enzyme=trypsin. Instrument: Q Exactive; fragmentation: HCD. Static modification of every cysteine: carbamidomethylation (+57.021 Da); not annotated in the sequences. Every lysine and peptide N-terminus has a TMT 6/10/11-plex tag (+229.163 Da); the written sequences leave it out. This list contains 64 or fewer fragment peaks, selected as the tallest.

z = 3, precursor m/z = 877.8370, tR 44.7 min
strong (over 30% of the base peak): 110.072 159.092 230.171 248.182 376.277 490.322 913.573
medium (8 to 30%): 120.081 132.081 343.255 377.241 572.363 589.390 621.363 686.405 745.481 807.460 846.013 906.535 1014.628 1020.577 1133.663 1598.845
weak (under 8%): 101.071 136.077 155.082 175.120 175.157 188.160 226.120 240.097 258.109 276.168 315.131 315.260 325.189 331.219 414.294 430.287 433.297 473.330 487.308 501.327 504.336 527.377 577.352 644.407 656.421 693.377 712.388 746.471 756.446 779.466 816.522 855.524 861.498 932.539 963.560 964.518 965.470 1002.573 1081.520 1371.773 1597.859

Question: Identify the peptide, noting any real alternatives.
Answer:
1. FLPGYVGGIQEGAVTPAGVVNK 0.99

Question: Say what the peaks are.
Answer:
| m/z | ion |
|---|---|
| 101.07 | immonium Q |
| 120.08 | immonium F |
| 136.08 | immonium Y |
| 226.12 | int PAG |
| 230.17 | cleaved tag |
| 258.11 | int EGA |
| 315.13 | int QEG |
| 325.19 | int PAGV |
| 376.28 | y1 |
| 377.24 | b1 |
| 490.32 | b2 |
| 572.36 | y3-NH3 |
| 589.39 | y3 |
| 644.41 | b4 |
| 745.48 | y5 |
| 779.47 | a5 |
| 807.46 | b5 |
| 816.52 | y6 |
| 906.54 | b6 |
| 913.57 | y7 |
| 963.56 | b7 |
| 1002.57 | b8-H2O |
| 1014.63 | y8 |
| 1020.58 | b8 |
| 1133.66 | b9 |